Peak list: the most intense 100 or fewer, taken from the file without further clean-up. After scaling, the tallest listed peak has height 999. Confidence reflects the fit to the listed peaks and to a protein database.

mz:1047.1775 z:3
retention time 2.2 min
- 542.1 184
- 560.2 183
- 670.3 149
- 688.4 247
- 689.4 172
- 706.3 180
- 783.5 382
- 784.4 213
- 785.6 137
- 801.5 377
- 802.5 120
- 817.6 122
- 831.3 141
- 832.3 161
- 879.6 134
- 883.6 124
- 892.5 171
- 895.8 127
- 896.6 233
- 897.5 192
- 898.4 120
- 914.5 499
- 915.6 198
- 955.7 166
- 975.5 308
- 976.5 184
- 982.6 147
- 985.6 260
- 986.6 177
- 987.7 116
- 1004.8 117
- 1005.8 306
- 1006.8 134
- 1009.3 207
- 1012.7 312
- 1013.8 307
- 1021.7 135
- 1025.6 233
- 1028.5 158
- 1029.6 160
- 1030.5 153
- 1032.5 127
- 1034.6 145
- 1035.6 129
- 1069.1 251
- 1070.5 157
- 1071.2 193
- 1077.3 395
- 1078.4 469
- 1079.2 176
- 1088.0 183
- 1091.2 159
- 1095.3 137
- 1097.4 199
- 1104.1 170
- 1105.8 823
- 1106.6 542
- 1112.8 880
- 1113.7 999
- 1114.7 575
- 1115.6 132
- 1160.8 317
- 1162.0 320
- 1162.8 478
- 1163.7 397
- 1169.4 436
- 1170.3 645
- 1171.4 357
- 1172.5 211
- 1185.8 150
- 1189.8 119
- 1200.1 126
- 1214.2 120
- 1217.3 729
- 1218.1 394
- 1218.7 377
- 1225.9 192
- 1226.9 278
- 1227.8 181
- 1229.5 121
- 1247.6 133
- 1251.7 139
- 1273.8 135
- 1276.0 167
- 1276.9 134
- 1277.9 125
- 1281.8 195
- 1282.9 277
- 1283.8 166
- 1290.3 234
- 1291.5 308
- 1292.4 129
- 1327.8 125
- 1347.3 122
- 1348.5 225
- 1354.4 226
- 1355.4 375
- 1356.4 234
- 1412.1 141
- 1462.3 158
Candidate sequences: no peptide assigned
Observed mass: 3138.511 Da

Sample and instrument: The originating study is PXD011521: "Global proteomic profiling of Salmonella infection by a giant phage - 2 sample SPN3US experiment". Digestion of the proteins employed trypsin. Measured on LTQ Orbitrap Velos. The fragment scans are low resolution (about ±0.5 m/z).